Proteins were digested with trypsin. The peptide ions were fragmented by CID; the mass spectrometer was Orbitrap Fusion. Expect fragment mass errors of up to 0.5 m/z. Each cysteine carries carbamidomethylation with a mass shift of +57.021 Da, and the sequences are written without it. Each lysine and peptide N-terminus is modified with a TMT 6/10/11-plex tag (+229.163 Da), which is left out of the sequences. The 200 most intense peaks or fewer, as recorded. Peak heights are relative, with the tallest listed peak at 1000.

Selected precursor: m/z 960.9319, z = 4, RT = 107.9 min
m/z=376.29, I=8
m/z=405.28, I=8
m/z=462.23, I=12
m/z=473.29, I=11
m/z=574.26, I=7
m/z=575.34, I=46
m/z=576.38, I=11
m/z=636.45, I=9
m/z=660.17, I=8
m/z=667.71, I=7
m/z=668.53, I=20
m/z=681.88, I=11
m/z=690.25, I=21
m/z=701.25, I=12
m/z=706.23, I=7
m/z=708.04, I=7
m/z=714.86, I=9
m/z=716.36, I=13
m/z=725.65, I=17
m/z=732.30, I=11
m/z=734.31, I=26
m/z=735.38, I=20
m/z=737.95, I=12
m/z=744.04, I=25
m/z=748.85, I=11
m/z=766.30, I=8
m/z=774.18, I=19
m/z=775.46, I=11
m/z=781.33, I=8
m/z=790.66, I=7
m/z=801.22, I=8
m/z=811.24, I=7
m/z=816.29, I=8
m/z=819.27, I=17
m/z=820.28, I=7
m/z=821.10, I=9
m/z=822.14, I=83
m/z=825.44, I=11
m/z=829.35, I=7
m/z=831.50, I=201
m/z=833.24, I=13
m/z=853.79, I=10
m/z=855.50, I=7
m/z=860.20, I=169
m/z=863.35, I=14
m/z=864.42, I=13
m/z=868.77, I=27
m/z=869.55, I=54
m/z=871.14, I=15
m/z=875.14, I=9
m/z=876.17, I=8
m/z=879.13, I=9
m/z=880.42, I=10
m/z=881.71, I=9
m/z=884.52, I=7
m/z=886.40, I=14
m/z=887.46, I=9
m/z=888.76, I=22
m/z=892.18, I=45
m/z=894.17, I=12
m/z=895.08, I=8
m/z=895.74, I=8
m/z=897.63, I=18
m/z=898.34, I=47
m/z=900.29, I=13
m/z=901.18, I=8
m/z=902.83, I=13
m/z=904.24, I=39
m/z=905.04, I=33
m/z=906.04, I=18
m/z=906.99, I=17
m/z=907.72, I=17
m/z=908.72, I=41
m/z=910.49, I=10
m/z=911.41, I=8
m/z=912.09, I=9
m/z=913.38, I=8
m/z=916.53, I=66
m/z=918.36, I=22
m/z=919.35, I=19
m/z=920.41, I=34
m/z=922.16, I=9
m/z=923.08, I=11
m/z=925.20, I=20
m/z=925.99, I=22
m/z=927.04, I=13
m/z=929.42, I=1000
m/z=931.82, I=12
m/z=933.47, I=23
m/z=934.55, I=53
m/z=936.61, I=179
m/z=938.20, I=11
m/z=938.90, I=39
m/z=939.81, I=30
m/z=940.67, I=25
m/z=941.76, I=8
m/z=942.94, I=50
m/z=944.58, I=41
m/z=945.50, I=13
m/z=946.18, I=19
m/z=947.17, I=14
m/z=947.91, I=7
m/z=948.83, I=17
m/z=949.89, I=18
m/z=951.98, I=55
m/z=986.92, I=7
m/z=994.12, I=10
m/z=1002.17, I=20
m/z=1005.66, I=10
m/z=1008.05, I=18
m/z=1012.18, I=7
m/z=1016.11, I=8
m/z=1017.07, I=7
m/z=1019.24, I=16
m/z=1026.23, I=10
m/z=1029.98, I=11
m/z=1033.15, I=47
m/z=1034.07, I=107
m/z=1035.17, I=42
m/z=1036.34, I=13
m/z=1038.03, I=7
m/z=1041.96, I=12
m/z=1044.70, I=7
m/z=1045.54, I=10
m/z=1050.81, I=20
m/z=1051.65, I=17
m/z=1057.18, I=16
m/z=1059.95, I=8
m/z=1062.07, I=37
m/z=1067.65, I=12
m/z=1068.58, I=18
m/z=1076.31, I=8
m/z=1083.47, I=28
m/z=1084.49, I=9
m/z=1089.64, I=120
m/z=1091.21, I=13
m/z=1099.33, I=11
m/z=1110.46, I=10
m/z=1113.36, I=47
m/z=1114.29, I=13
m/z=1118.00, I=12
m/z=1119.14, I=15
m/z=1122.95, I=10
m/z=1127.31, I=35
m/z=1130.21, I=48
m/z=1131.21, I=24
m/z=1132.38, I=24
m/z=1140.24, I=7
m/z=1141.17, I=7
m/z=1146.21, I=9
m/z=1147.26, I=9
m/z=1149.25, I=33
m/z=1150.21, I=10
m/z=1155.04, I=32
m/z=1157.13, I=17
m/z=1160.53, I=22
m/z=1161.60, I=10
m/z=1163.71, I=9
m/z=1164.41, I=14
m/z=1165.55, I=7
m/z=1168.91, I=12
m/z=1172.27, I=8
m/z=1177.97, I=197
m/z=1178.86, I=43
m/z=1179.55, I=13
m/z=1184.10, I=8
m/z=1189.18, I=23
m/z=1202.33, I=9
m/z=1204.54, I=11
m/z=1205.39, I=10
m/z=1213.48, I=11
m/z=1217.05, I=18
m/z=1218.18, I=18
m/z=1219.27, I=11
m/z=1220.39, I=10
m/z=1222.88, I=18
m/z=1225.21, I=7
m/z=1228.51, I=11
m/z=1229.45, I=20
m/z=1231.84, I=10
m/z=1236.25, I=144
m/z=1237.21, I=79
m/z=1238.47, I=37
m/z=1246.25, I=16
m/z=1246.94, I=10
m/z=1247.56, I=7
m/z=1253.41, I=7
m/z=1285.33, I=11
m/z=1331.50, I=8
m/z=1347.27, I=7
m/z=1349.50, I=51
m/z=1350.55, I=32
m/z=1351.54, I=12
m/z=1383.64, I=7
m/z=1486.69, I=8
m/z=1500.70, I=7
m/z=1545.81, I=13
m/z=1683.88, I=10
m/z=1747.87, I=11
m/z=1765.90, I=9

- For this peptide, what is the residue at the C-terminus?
  R (arginine).

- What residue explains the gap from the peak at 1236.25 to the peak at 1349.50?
  The step is 113.25; leucine or isoleucine (L/I) has residue mass 113.08 and matches it.

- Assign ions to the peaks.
  690.25 y5 | 1149.25 y9 | 1236.25 y10 +S | 1349.50 y11 +L | 1062.07 y17²⁺ | 734.31 b4 | 918.36 b6 +PS | 1130.21 b8 +PD | 860.20 b13²⁺ | 951.98 b15²⁺ +LA | 1177.97 b18²⁺ +YCE | 929.42 y7-H2O | 1132.38 y9-NH3 | 831.50 b19³⁺ or b5 | 936.61 b22³⁺ or y23-H2O³⁺ | 1089.64 b26³⁺ or y27³⁺ | 1131.21 b8 iso1 | 1150.21 y9 iso1 | 1237.21 y10 iso1 | 1350.55 y11 iso1

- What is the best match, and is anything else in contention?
  GWTCPSPDSTREDLAYCEHLSDSQEDITWR 0.99

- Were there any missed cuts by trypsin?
  Yes: after R11 (1 in all).

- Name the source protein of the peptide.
  Bromodomain adjacent to zinc finger domain protein 2A (BAZ2A, Q9UIF9), residues 1537 to 1566.